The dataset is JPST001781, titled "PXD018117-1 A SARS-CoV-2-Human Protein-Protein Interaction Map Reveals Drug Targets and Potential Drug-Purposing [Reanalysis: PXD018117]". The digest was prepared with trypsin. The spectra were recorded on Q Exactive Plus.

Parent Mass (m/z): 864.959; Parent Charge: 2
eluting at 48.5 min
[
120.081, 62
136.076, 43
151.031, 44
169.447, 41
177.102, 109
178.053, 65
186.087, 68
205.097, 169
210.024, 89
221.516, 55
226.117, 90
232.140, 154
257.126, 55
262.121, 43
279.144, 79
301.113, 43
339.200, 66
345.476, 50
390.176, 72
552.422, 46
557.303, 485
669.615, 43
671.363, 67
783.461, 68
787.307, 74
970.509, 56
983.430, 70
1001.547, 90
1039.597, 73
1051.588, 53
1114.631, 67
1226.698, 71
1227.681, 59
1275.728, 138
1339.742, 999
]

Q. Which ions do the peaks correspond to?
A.
- y2, 232.14
- y5, 557.30
- y7, 783.46
- y9, 1001.55
- y10, 1114.63
- y12, 1339.74
- b2, 205.10
- b3, 262.12
- b4, 390.18
- a2, 177.10
- internal-GQ, 186.09
- internal-QP, 226.12
- internal-PQL, 339.20
- immonium F, 120.08

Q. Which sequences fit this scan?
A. GFGQPQLAM[Oxidation]ILPLDGR, very strong, 99%